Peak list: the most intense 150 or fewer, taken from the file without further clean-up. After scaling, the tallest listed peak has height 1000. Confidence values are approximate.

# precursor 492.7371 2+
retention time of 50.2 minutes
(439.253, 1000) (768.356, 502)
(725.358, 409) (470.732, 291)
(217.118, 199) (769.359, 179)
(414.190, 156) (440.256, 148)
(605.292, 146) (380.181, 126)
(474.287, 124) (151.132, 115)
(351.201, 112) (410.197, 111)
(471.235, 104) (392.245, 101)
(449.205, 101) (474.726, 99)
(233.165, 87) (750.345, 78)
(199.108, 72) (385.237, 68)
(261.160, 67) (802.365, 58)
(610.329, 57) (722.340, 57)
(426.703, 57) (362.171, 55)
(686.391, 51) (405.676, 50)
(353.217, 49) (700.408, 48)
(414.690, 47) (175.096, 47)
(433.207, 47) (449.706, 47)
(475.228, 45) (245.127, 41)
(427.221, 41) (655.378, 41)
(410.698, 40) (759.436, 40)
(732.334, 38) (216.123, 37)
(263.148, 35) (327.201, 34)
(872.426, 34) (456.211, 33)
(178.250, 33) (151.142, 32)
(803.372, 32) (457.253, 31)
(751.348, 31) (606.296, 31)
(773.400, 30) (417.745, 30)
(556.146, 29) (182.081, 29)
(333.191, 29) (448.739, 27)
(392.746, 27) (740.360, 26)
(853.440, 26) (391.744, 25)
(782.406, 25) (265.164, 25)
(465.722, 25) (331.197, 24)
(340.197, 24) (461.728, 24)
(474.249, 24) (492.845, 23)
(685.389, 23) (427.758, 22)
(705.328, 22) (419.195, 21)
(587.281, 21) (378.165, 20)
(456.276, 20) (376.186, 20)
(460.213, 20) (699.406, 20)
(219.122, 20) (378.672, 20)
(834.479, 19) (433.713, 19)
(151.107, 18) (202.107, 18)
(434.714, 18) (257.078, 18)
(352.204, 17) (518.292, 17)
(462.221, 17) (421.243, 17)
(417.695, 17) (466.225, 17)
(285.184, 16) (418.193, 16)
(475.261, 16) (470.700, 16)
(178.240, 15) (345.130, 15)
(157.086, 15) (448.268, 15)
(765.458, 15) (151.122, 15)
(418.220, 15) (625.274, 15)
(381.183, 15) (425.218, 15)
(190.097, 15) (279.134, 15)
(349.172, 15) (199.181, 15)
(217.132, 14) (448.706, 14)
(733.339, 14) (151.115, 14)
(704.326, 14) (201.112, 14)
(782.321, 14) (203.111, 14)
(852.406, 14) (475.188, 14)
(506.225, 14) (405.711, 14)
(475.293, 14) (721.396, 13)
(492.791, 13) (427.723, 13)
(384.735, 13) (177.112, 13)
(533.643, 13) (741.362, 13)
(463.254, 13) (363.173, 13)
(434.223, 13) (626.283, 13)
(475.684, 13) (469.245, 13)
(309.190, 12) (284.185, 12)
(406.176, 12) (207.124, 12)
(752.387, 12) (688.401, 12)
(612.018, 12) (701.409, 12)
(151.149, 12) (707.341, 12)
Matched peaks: 217.118 -> y2, 380.181 -> y3, 245.127 -> b2, 419.195 -> b4, 506.225 -> b5, 605.292 -> b6, 768.356 -> b7, 199.108 -> y2-H2O, 362.171 -> y3-H2O, 722.340 -> y7-H2O, 587.281 -> b6-H2O, 750.345 -> b7-H2O, 217.132 -> a2, 740.360 -> a7, 363.173 -> y3-H2O M+1, 381.183 -> y3 M+1, 606.296 -> b6 M+1, 741.362 -> a7 M+1, 751.348 -> b7-H2O M+1, 769.359 -> b7 M+1
Putative IDs:
  FPSSSVYPT (very high, 99%)
Molecular formula: C46H65N9O15; Monoisotopic mass: 983.4600 Da; Precursor mass error: -0.4 ppm; Matched intensity: 22%; Backbone bonds with an ion: 5 of 8; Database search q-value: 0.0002; Protein match: DNA replication licensing factor MCM3 (MCM3, P25205); Organism: Homo sapiens; Precursor neutral mass: 983.460 Da; Order taken from the database: F1-P2, P8-T9
Likely interfering peptide: IFDGNVAHI, 2+, precursor 493.26. Ions: 261.160 -> b2, 340.197 -> y3, 376.186 -> b3, 433.207 -> b4, 610.329 -> y6, 725.358 -> y7, 872.426 -> y8

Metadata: This sample is of Homo sapiens origin. Experimental condition: material: CD34-enriched hematopoietic progenitor cells from mobilized blood; clinical group: benign (no hematological malignancy); extract: HLA class I peptides (W6/32 immunoaffinity); method: nano-LC-MS/MS, Orbitrap Fusion Lumos, CID, positive. The analysis was done without digesting the sample with a protease. These are CID spectra.